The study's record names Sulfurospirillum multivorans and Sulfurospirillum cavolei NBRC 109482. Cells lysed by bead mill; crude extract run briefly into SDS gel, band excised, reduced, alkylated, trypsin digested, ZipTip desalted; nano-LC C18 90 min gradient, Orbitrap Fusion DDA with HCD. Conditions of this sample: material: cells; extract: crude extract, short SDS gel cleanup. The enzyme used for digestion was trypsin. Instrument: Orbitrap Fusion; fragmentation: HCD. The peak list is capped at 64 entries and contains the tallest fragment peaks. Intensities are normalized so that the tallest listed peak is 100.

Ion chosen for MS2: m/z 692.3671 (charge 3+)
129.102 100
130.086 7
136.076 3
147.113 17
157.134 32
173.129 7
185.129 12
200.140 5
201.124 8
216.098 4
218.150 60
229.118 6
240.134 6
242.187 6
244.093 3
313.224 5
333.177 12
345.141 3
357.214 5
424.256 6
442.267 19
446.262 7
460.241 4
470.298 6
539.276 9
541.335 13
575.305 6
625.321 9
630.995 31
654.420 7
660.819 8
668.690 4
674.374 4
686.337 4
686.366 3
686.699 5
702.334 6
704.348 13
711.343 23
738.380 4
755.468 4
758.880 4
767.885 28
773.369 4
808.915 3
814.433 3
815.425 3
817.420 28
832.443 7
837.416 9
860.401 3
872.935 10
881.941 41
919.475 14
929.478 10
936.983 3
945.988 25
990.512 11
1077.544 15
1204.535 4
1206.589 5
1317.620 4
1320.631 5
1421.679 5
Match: ALKEVLTNESASKEEIDAK (99%)
Modifications: none | Molecular formula: C88H151N23O34 | Calculated monoisotopic mass: 2074.0794 Da | Precursor mass error: +0.0 ppm | Protein match: Chaperone protein DnaK (dnaK, A0AA86AMD5) | Residues: 565-583 | Taxon: Sulfurospirillum multivorans | Precursor neutral mass: 2074.079 Da | Order not fixed by the main ion series: none
Assigned peaks:
mz,ion
147.113,y1
218.150,y2
333.177,y3
446.262,y4
575.305,y5
704.348,y6
832.443,y7
919.475,y8
460.241,y8 2+
990.512,y9
1077.544,y10
539.276,y10 2+
1206.589,y11
1320.631,y12
660.819,y12 2+
1421.679,y13
711.343,y13 2+
767.885,y14 2+
817.420,y15 2+
881.941,y16 2+
945.988,y17 2+
630.995,y17 3+
668.690,y18 3+
185.129,b2
313.224,b3
442.267,b4
541.335,b5
654.420,b6
755.468,b7
815.425,b15 2+
929.478,b17 2+
129.102,y1-H2O
130.086,y1-NH3
200.140,y2-H2O
201.124,y2-NH3
686.337,y6-H2O
814.433,y7-H2O
702.334,y13-H2O 2+
758.880,y14-H2O 2+
872.935,y16-H2O 2+
936.983,y17-H2O 2+
424.256,b4-H2O
157.134,a2
686.699,precursor-NH3 3+
216.098,internal TN
229.118,internal EV
242.187,internal LK
244.093,internal NE
345.141,internal TNE
357.214,internal KEV
470.298,internal LKEV